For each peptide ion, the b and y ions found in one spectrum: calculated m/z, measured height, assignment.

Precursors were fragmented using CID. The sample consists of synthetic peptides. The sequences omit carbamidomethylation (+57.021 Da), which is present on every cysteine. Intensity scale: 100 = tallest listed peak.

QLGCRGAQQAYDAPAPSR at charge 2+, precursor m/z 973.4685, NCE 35
1. 299.171/1 "b3"
2. 359.204/3 "y3"
3. 527.294/4 "y5"
4. 598.331/100 "y6"
5. 713.358/1 "y7"
6. 852.897/2 "y16^2"
7. 909.439/3 "y17^2"
8. 947.458/2 "y9"
9. 1233.579/2 "b11"
10. 1331.634/25 "y13"
11. 1348.606/73 "b12"
12. 1419.643/2 "b13"

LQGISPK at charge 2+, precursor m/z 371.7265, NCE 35
1. 242.150/35 "b2"
2. 244.166/3 "y2"
3. 299.171/3 "b3"
4. 315.184/5 "y6^2"
5. 331.198/8 "y3"
6. 412.255/2 "b4"
7. 444.282/4 "y4"
8. 501.303/100 "y5"
9. 629.362/9 "y6"

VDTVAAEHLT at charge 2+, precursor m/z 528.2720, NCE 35
1. 215.103/12 "b2"
2. 233.150/5 "y2"
3. 285.648/1 "y5^2"
4. 316.150/16 "b3"
5. 370.208/21 "y3"
6. 370.701/5 "y7^2"
7. 412.201/33 "b8^2"
8. 415.219/20 "b4"
9. 421.224/8 "y8^2"
10. 468.743/33 "b9^2"
11. 478.738/4 "y9^2"
12. 486.256/23 "b5"
13. 499.251/30 "y4"
14. 557.293/13 "b6"
15. 570.288/47 "y5"
16. 641.325/100 "y6"
17. 686.336/9 "b7"
18. 740.394/20 "y7"
19. 823.394/17 "b8"
20. 841.441/33 "y8"
21. 936.479/20 "b9"
22. 956.468/5 "y9"

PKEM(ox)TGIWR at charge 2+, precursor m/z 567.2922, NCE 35
1. 175.119/7 "y1"
2. 226.155/35 "b2"
3. 330.655/1 "b6^2"
4. 355.198/21 "b3"
5. 361.198/21 "y2"
6. 387.197/2 "b7^2"
7. 390.197/2 "y6^2"
8. 454.718/1 "y7^2"
9. 474.282/7 "y3"
10. 480.236/4 "b8^2"
11. 502.233/9 "b4"
12. 518.766/91 "y8^2"
13. 531.304/25 "y4"
14. 603.281/5 "b5"
15. 632.352/24 "y5"
16. 660.302/3 "b6"
17. 773.386/12 "b7"
18. 779.387/29 "y6"
19. 908.429/100 "y7"
20. 959.466/7 "b8"
21. 1036.524/4 "y8"

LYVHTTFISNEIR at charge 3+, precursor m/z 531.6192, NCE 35
1. 175.119/4 "y1"
2. 266.148/2 "y4^2"
3. 277.155/6 "b2"
4. 288.203/22 "y2"
5. 309.664/15 "y5^2"
6. 358.192/3 "b6^2"
7. 366.206/17 "y6^2"
8. 417.246/19 "y3"
9. 431.727/13 "b7^2"
10. 439.740/8 "y7^2"
11. 488.269/50 "b8^2"
12. 513.282/11 "b4"
13. 588.806/4 "b10^2"
14. 609.317/3 "y10^2"
15. 618.321/100 "y5"
16. 653.327/14 "b11^2"
17. 658.852/43 "y11^2"
18. 709.869/3 "b12^2"
19. 715.377/7 "b6"
20. 731.405/19 "y6"
21. 740.383/9 "y12^2"
22. 862.446/40 "b7"
23. 878.473/4 "y7"
24. 975.530/14 "b8"
25. 1062.562/1 "b9"

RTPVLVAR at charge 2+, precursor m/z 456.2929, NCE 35
1. 175.119/65 "y1"
2. 229.658/6 "y4^2"
3. 246.156/8 "y2"
4. 258.156/10 "b2"
5. 284.184/4 "b5^2"
6. 327.719/24 "y6^2"
7. 333.719/4 "b6^2"
8. 345.224/8 "y3"
9. 355.209/7 "b3"
10. 369.237/8 "b7^2"
11. 378.242/11 "y7^2"
12. 458.309/4 "y4"
13. 557.377/8 "y5"
14. 567.361/45 "b5"
15. 654.430/100 "y6"
16. 666.430/58 "b6"
17. 737.467/80 "b7"
18. 755.477/76 "y7"